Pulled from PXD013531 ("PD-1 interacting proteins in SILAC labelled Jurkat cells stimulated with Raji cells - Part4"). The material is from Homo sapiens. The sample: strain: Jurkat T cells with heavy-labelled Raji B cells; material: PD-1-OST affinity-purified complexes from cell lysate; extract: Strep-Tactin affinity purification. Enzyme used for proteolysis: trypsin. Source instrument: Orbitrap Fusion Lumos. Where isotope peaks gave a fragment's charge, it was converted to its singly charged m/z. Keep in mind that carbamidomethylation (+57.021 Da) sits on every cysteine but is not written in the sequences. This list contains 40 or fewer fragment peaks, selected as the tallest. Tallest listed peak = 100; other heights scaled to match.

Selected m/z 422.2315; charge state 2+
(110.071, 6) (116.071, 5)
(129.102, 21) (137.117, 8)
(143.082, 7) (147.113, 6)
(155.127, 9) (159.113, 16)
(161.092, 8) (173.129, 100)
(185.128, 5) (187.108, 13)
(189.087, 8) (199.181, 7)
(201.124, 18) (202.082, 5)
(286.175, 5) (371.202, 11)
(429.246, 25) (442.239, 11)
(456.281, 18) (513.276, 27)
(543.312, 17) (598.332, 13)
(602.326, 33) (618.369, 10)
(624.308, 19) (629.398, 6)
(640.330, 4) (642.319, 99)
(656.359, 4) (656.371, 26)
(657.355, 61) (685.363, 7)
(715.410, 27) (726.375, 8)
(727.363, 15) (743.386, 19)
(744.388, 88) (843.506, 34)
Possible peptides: {"VSNSGITR[Label:13C(6)15N(4)]": 0.99}
Modifications: a heavy SILAC label on R8; Elemental formula: C27[13C]6H60N8[15N]4O13; Calculated mass: 842.4485 Da; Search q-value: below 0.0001; Source protein: T-complex protein 1 subunit delta (CCT4, P50991); Protein's organism: Homo sapiens; Observed mass: 842.448 Da; Residues whose order the peaks leave open: G5-I6
Ion assignments: y7 = 744.388 | y6 = 657.355 | y4 = 456.281 | y5 = 543.312 | a2 = 159.113 | y7-NH3 = 727.363 | b2 = 187.108 | y7-H2O = 726.375 | y2 = 286.175 | internal SN = 202.082 | y1 = 185.128 | y6-NH3 = 640.330